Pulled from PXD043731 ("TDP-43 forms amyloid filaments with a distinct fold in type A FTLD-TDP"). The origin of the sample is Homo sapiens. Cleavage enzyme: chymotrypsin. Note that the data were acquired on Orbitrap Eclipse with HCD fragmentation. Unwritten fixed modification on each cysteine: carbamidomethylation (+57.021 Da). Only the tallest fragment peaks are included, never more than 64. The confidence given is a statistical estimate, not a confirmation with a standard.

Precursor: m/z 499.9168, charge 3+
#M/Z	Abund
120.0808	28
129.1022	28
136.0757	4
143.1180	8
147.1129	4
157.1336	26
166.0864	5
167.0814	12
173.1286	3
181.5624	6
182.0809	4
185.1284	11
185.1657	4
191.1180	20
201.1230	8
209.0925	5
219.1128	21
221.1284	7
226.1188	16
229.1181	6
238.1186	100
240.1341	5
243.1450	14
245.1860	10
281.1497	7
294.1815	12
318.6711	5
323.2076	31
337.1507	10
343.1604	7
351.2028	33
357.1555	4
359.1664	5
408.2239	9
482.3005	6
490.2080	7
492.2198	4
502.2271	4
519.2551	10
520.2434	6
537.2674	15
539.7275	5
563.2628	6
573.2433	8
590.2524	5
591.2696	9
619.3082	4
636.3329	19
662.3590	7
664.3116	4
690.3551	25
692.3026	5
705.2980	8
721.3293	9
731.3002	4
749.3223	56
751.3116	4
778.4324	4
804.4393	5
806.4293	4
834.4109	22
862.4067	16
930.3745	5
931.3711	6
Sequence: SRDMTTGIVENKF (confidence 0.99)
Molecular formula: C63H104N18O22S
Mass error: -0.5 ppm
Matched intensity: 33%
From protein: Guanine nucleotide-binding protein G(z) subunit alpha (GNAZ, P19086)
Annotated peaks: y1 (166.09) | y2 (294.18) | y3 (408.22) | y4 (537.27) | y5 (636.33) | y5(2+) (318.67) | b3 (359.17) | b4 (490.21) | b6 (692.30) | b7 (749.32) | b8 (862.41) | y4-H2O (519.26) | y4-NH3 (520.24) | y5-NH3 (619.31) | b5-H2O (573.24) | a6 (664.31) | a7 (721.33) | a8 (834.41) | VEN internal (343.16) | imm F (120.08)